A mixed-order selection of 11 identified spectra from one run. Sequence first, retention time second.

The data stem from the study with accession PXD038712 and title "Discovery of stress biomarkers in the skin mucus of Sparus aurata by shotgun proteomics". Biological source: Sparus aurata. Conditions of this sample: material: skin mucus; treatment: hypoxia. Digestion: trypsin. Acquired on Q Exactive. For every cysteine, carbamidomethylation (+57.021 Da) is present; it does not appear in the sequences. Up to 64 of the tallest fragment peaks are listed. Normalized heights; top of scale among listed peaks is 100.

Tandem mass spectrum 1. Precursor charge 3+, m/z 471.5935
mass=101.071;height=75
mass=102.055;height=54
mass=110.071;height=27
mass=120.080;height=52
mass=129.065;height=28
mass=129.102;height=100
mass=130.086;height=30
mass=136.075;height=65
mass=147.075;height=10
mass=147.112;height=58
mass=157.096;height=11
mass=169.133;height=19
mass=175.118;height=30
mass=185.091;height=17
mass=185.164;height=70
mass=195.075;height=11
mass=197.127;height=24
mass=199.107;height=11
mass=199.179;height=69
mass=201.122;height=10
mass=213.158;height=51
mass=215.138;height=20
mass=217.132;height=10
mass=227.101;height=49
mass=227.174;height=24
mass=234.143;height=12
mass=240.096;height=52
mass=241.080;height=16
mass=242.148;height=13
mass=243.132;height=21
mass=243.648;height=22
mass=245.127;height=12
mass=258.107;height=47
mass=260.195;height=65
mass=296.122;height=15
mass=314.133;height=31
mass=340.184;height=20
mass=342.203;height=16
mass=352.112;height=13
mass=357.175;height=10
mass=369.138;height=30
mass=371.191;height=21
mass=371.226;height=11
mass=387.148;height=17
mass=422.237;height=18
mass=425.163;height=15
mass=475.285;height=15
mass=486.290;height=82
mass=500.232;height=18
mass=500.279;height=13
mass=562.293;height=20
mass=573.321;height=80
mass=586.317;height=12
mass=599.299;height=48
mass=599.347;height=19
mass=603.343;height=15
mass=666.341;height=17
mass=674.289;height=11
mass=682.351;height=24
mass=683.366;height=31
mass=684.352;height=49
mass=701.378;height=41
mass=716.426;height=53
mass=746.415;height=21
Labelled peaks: 147.112: y1 +K | 260.195: y2 +L | 486.290: y4 +PE | 243.648: y4^2 | 573.321: y5 +S | 701.378: y6 +Q | 213.158: b2 +VL | 342.203: b3 +E | 599.299: b5 +QE | 129.102: y1-H2O | 130.086: y1-NH3 | 371.226: y3-H2O | 683.366: y6-H2O | 684.352: y6-NH3 | 185.164: a2 | 296.122: int SPE-H2O | 314.133: int SPE | 340.184: int PEL | 369.138: int EQE-H2O | 371.191: int LEQ | 387.148: int EQE | 500.232: int LEQE | 101.071: Q immonium | 102.055: E immonium
Ranking:
1. VLEQEIQSPELK (firm, 99%)
RT (min): 67.0

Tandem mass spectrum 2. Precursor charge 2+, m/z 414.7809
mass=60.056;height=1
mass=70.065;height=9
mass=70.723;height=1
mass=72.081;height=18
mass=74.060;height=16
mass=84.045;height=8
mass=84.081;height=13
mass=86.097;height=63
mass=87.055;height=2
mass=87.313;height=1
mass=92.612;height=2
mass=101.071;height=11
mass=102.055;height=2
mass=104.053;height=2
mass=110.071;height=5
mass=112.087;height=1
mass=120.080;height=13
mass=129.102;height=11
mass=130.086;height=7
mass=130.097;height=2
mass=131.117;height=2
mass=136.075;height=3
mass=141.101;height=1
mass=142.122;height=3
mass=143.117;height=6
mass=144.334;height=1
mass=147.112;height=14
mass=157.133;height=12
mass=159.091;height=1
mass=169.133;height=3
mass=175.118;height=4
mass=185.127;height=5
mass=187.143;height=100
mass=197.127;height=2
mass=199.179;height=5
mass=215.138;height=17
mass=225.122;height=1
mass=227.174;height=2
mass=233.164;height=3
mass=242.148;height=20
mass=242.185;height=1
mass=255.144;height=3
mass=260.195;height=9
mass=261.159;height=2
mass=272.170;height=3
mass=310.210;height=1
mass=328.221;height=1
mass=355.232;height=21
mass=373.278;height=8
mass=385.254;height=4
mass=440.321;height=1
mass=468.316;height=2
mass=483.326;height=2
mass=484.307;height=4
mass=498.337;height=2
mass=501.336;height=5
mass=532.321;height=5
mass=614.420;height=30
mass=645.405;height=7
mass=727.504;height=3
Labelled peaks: 147.112: y1 +K | 260.195: y2 +L | 373.278: y3 +L | 501.336: y4 +Q | 614.420: y5 +L | 727.504: y6 +L | 215.138: b2 +TL | 328.221: b3 +L | 129.102: y1-H2O | 130.086: y1-NH3 | 242.185: y2-H2O | 483.326: y4-H2O | 484.307: y4-NH3 | 197.127: b2-H2O | 310.210: b3-H2O | 74.060: a1 | 187.143: a2 | 199.179: int LL-CO | 227.174: int LL | 242.148: int LQ | 355.232: int LLQ | 468.316: int LLQL | 84.045: Q-NH3 immonium | 84.081: K-NH3 immonium | 86.097: L/I immonium | 101.071: Q immonium
Ranking:
1. TLLQLLK (firm, 99%)
RT (min): 104.4

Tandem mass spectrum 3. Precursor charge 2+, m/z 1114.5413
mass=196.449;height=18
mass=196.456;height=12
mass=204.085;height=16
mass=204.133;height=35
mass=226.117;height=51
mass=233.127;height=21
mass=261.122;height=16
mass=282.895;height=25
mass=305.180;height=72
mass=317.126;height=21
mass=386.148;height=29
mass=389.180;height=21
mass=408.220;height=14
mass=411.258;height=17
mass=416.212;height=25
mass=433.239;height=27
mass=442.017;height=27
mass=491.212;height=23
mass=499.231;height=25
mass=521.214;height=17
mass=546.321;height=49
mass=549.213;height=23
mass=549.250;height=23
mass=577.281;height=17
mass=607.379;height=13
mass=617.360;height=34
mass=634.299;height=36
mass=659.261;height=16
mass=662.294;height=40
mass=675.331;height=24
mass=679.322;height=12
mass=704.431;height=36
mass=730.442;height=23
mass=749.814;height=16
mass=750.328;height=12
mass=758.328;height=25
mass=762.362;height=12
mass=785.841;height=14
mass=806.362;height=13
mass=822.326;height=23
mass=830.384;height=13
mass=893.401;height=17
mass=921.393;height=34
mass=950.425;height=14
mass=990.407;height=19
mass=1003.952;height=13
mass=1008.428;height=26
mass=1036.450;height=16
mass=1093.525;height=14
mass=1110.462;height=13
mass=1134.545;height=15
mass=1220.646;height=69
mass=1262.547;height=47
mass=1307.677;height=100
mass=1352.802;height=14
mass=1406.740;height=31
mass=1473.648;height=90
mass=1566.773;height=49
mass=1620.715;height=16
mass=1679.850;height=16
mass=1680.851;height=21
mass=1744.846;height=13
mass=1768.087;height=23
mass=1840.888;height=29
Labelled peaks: 204.133: y2 +GK | 305.180: y3 +T | 433.239: y4 +Q | 546.321: y5 +L | 617.360: y6 +A | 730.442: y7 +L | 1220.646: y11 | 1307.677: y12 +S | 1406.740: y13 +V | 1566.773: y14 +C | 1679.850: y15 +L | 261.122: b2 +YP | 389.180: b3 +Q | 549.213: b4 +C | 662.294: b5 +L | 822.326: b6 +C | 921.393: b7 +V | 1008.428: b8 +S | 416.212: y4-NH3 | 990.407: b8-H2O | 233.127: a2 | 521.214: a4 | 634.299: a5 | 893.401: a7 | 226.117: int PQ | 386.148: int PQC | 491.212: int PTYE | 499.231: int PQCL | 659.261: int PQCLC | 675.331: int PTYELA | 758.328: int PQCLCV | 1680.851: y15 M+1
Ranking:
1. YPQCLCVSPTYELALQTGK (firm, 99%)
RT (min): 117.9

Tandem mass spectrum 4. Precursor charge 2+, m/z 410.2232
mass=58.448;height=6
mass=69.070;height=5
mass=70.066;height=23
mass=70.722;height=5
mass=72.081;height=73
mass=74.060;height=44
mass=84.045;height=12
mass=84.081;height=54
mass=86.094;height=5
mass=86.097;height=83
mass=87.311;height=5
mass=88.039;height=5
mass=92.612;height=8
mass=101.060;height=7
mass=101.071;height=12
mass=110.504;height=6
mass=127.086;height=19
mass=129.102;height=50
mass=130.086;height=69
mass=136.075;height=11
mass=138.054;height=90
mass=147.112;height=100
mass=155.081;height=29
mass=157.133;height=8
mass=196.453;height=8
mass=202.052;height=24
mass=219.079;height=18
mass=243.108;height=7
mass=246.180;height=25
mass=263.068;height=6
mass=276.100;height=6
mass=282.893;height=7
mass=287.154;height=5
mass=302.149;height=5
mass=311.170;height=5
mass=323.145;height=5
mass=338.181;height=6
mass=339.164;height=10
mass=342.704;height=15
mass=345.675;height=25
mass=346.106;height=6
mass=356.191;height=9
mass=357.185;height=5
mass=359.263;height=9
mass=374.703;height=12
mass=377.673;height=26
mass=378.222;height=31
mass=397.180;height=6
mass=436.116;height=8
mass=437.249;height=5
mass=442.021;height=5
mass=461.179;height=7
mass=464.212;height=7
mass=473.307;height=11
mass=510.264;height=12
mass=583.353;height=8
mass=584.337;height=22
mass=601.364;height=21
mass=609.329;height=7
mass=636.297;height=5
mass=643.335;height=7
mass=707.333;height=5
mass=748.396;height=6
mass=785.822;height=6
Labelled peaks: 147.112: y1 +K | 246.180: y2 +V | 359.263: y3 +L | 473.307: y4 +N | 601.364: y5 +Q | 748.396: y6 +M[+15.9949] | 374.703: y6^2 | 219.079: b2 +AM[+15.9949] | 461.179: b4 +QN | 129.102: y1-H2O | 130.086: y1-NH3 | 584.337: y5-NH3 | 342.704: y6-CH4SO^2 | 155.081: b2-CH4SO | 397.180: b4-CH4SO | 510.264: b5-CH4SO | 609.329: b6-CH4SO | 378.222: parent-CH4SO^2 | 356.191: int QNL | 72.081: V immonium | 84.045: Q-NH3 immonium | 84.081: K-NH3 immonium | 86.097: L/I immonium | 101.071: Q immonium
Ranking:
1. AM[+15.9949]QNLVK (firm, 99%)
RT (min): 20.5

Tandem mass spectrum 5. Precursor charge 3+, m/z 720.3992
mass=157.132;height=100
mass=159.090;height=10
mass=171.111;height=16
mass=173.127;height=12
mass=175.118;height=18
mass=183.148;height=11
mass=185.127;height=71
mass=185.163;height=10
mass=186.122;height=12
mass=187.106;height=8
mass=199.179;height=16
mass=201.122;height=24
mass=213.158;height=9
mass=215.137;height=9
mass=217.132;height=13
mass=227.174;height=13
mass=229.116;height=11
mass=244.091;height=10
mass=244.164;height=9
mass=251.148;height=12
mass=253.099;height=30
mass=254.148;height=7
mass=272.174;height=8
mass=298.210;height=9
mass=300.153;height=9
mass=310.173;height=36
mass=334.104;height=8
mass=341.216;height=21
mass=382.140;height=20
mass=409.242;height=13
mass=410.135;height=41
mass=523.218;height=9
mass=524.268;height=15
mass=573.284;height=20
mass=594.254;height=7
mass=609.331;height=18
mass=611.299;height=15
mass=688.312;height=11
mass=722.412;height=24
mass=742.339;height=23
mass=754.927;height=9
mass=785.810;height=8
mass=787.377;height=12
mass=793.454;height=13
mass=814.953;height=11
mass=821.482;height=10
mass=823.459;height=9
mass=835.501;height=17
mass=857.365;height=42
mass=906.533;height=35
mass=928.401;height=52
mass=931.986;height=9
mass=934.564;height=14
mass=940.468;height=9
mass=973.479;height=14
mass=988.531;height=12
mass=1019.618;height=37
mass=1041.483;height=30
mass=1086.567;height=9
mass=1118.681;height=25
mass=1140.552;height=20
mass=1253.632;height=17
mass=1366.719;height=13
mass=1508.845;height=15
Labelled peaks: 310.173: y2 +YK | 409.242: y3 +V | 524.268: y4 +D | 611.299: y5 +S | 742.339: y6 +M | 857.365: y7 +D | 928.401: y8 +A | 1041.483: y9 +L | 1140.552: y10 +V | 1253.632: y11 +L | 1366.719: y12 +L | 185.127: b2 +AL | 298.210: b3 +L | 793.454: b8 | 906.533: b9 +L | 1019.618: b10 +L | 1118.681: b11 +V | 157.132: a2 | 171.111: int AV | 173.127: int LS-CO | 185.163: int LV-CO | 199.179: int LL-CO | 201.122: int LS | 213.158: int LV | 227.174: int LL | 251.148: int HL | 300.153: int LAD | 334.104: int DMS
Ranking:
1. ALLSAVTHLLVLADMSDVYK (firm, 99%)
RT (min): 152.9

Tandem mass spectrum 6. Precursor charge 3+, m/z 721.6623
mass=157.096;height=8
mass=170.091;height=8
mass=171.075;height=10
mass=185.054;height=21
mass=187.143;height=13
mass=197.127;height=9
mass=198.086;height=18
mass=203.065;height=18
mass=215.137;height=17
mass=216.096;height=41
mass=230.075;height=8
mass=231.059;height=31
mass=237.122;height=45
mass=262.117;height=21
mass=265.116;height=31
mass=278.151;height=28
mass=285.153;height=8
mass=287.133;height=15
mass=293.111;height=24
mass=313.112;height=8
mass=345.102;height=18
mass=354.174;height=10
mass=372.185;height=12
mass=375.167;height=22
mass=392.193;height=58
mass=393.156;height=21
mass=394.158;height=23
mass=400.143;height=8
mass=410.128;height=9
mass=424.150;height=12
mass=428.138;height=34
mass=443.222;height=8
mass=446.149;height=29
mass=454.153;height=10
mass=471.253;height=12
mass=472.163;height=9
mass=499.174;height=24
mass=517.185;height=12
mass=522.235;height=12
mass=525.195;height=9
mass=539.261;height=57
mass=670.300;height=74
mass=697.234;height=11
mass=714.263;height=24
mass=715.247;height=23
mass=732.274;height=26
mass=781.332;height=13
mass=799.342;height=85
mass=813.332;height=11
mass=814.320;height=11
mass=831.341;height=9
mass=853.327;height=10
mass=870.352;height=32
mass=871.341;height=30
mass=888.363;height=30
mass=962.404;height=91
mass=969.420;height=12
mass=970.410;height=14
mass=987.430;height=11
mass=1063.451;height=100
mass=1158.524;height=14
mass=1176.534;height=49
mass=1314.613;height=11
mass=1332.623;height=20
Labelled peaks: 278.151: y2 +MK | 392.193: y3 +N | 539.261: y4 +F | 670.300: y5 +M | 799.342: y6 +E | 962.404: y7 +Y | 1063.451: y8 +T | 1176.534: y9 +L | 1332.623: y11 +GV | 231.059: b2 +DD | 345.102: b3 +N | 446.149: b4 +T | 517.185: b5 +A | 732.274: b8 +SGA | 831.341: b9 +V | 888.363: b10 +G | 987.430: b11 +V | 375.167: y3-NH3 | 522.235: y4-NH3 | 781.332: y6-H2O | 1158.524: y9-H2O | 1314.613: y11-H2O | 428.138: b4-H2O | 499.174: b5-H2O | 714.263: b8-H2O | 715.247: b8-NH3 | 813.332: b9-H2O | 814.320: b9-NH3 | 870.352: b10-H2O | 871.341: b10-NH3 | 969.420: b11-H2O | 970.410: b11-NH3 | 203.065: a2 | 157.096: int VG | 187.143: int LT-CO | 197.127: int LT-H2O | 198.086: int NT-H2O | 215.137: int LT | 216.096: int NT | 230.075: int DN | 237.122: int TY-CO | 262.117: int FN | 265.116: int TY | 285.153: int GAVG | 287.133: int NTA | 293.111: int YE | 393.156: int MFN | 394.158: int TYE | 424.150: int YEM | 525.195: int TYEM
Ranking:
1. DDNTASGAVGVLTYEMFNMK (firm, 99%)
RT (min): 147.5

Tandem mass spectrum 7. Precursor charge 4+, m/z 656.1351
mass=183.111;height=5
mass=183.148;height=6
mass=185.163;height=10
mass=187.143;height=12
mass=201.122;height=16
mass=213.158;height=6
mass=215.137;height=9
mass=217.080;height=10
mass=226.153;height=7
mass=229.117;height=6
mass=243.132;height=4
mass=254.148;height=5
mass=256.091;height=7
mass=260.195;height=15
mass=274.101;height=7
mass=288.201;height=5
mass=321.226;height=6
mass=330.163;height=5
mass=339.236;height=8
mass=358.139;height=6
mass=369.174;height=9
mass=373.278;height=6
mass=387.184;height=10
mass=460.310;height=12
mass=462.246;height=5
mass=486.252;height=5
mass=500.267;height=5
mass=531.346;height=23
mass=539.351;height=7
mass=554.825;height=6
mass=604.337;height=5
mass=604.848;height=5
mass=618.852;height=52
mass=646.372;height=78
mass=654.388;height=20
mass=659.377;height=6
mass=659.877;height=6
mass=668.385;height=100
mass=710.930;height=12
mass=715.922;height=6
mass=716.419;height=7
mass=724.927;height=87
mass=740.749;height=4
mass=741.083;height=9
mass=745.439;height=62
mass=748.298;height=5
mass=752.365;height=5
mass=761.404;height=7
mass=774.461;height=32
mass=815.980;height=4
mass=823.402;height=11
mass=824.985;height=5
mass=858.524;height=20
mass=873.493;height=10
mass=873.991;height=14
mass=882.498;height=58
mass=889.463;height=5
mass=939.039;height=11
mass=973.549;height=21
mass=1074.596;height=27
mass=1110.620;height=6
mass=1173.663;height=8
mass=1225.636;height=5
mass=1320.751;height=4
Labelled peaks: 260.195: y2 +LK | 373.278: y3 +L | 187.143: y3^2 | 460.310: y4 +S | 531.346: y5 +A | 646.372: y6 +D | 745.439: y7 +V | 858.524: y8 +L | 973.549: y9 +D | 1074.596: y10 +T | 1173.663: y11 +V | 226.153: b2 +KP | 339.236: b3 +I | 539.351: b5 +TV | 554.825: b10^2 | 618.852: b11^2 +Q | 668.385: b12^2 +V | 724.927: b13^2 +L | 774.461: b14^2 +V | 824.985: b15^2 +T | 882.498: b16^2 +D | 939.039: b17^2 +L | 321.226: b3-H2O | 659.877: b12-NH3^2 | 715.922: b13-H2O^2 | 716.419: b13-NH3^2 | 815.980: b15-H2O^2 | 873.493: b16-H2O^2 | 873.991: b16-NH3^2 | 183.111: int TV-H2O | 185.163: int VL-CO | 201.122: int TV | 213.158: int VL | 215.137: int IT | 217.080: int TD | 229.117: int DL | 256.091: int DAS-H2O | 274.101: int DAS | 330.163: int TDL | 387.184: int DASL
Ranking:
1. KPITVQGLRDQVLVTDLVDASLLK (firm, 99%)
RT (min): 148.2

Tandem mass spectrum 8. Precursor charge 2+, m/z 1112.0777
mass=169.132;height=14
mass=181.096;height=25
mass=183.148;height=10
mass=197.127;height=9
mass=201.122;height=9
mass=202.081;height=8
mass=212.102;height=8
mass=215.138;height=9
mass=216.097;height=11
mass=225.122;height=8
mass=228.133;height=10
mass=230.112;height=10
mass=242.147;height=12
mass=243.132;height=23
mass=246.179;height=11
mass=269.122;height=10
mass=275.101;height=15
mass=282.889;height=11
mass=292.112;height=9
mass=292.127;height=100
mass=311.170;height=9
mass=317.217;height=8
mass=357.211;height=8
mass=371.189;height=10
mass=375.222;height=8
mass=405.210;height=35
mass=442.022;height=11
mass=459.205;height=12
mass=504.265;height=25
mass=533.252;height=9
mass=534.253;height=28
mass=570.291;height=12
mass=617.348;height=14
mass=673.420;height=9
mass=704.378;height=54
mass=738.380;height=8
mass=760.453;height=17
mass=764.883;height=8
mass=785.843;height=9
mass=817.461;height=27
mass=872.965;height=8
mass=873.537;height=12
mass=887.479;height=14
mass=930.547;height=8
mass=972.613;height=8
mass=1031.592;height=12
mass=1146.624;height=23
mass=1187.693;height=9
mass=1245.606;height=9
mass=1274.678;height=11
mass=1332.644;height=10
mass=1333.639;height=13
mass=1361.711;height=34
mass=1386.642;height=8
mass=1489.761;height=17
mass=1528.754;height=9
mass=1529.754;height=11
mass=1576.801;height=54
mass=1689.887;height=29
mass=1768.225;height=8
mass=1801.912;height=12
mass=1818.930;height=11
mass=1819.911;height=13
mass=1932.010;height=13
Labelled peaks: 246.179: y2 +VK | 375.222: y3 +E | 504.265: y4 +E | 617.348: y5 +I | 704.378: y6 +S | 817.461: y7 +L | 930.547: y8 +L | 1031.592: y9 +T | 1146.624: y10 +D | 1274.678: y11 +Q | 1361.711: y12 +S | 1489.761: y13 +Q | 1576.801: y14 +S | 1689.887: y15 +L | 1818.930: y16 +E | 1932.010: y17 +L | 292.127: b2 +YQ | 405.210: b3 +L | 534.253: b4 +E | 357.211: y3-H2O | 1801.912: y16-NH3 | 275.101: b2-NH3 | 197.127: int TL-H2O | 201.122: int LS | 215.138: int TL | 216.097: int SQ | 225.122: int LE-H2O | 242.147: int QL | 243.132: int LE | 371.189: int QLE | 459.205: int SIEE
Ranking:
1. YQLELSQSQDTLLSIEEVK (firm, 99%)
RT (min): 137.1

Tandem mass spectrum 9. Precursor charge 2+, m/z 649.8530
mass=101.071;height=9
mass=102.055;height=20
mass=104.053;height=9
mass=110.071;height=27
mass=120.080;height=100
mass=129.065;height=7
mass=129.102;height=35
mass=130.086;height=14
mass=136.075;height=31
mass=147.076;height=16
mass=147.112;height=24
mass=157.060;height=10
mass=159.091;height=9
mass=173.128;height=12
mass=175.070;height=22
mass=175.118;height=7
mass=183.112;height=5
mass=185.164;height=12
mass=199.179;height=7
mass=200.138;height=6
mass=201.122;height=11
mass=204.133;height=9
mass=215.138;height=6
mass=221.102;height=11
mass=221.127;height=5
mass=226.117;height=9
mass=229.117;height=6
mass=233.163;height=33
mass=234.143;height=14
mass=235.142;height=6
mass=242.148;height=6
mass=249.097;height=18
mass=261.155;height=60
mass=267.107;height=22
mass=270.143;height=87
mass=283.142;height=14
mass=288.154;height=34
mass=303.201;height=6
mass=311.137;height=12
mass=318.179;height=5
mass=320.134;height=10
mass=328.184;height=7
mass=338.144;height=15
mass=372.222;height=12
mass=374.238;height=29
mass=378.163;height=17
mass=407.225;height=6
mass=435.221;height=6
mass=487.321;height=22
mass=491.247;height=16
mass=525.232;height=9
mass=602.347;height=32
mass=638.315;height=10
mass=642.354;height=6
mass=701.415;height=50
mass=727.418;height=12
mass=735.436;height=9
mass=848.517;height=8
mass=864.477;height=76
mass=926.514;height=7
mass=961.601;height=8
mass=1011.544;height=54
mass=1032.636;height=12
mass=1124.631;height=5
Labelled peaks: 147.112: y1 +K | 204.133: y2 +G | 261.155: y3 +G | 374.238: y4 +I | 487.321: y5 +L | 602.347: y6 +D | 701.415: y7 +V | 864.477: y8 +Y | 1011.544: y9 +F | 1124.631: y10 +L | 175.070: b2 +SS | 288.154: b3 +L | 435.221: b4 +F | 129.102: y1-H2O | 130.086: y1-NH3 | 157.060: b2-H2O | 270.143: b3-H2O | 147.076: a2 | 407.225: a4 | 173.128: int SL-CO | 183.112: int SL-H2O | 201.122: int SL | 229.117: int DL | 283.142: int FY-CO | 311.137: int FY | 328.184: int VDL | 378.163: int YVD | 491.247: int YVDL | 525.232: int FYVD | 120.080: F immonium | 136.075: Y immonium
Ranking:
1. SSLFYVDLIGGK (firm, 99%)
RT (min): 135.2

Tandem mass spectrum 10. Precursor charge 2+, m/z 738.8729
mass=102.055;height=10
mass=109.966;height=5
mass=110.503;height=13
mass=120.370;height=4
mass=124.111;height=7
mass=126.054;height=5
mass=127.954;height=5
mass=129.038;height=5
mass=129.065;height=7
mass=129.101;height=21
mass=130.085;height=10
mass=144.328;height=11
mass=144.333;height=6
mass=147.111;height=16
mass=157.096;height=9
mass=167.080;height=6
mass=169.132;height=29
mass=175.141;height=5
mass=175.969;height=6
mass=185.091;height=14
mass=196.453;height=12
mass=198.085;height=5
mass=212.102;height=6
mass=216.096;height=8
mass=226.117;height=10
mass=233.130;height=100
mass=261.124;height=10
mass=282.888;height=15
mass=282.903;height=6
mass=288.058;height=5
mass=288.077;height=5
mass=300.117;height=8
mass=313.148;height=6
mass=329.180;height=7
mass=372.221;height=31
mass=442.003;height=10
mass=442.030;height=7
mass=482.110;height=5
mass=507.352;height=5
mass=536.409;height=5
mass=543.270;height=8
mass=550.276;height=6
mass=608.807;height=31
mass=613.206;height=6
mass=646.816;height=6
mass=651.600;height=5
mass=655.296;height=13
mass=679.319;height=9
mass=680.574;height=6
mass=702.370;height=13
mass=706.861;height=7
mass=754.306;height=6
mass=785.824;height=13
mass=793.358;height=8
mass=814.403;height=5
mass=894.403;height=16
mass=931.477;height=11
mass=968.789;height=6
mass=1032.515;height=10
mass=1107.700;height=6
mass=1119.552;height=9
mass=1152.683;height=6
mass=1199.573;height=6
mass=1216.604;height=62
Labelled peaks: 147.111: y1 +K | 372.221: y3 +PQ | 702.370: y6 +TTQ | 931.477: y8 +TQ | 1032.515: y9 +T | 1119.552: y10 +S | 1216.604: y11 +P | 608.807: y11^2 | 261.124: b2 +M[+15.9949]L | 129.101: y1-H2O | 130.085: y1-NH3 | 1199.573: y11-NH3 | 233.130: a2 | 706.861: parent-CH4SO^2 | 157.096: int PS-CO | 167.080: int PS-H2O | 185.091: int PS | 226.117: int QP
Ranking:
1. M[+15.9949]LPSTTQTTQPQK (firm, 99%)
RT (min): 23.5

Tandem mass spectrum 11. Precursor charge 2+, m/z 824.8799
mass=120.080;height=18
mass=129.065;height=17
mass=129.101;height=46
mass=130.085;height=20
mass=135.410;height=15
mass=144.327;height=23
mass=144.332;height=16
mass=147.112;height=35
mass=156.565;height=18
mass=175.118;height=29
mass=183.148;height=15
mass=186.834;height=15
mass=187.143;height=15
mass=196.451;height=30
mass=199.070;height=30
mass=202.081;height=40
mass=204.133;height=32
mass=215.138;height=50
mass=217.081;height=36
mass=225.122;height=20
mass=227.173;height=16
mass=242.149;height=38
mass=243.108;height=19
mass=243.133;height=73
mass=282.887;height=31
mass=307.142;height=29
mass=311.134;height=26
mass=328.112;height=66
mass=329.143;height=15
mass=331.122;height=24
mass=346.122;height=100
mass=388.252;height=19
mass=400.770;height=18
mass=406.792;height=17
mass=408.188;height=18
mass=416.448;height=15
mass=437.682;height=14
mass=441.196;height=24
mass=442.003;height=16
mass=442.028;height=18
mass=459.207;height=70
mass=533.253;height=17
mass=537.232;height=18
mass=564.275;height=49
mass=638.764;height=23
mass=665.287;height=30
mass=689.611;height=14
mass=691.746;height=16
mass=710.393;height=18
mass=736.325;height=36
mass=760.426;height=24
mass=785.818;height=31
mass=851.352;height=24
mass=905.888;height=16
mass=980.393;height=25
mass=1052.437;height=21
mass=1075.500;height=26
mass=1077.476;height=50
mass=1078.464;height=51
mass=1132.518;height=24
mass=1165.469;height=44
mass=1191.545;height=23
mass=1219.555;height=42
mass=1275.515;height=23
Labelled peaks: 147.112: y1 +K | 307.142: y2 +C | 408.188: y3 +T | 537.232: y4 +E | 665.287: y6 +GA | 736.325: y7 +A | 851.352: y8 +D | 980.393: y9 +E | 1165.469: y11 +NA | 243.133: b2 +EL | 129.101: y1-H2O | 130.085: y1-NH3 | 1275.515: y12-H2O | 225.122: b2-H2O | 215.138: a2 | 329.143: int AGAE
Ranking:
1. ELIQNAEDAGAETCK (firm, 99%)
RT (min): 49.3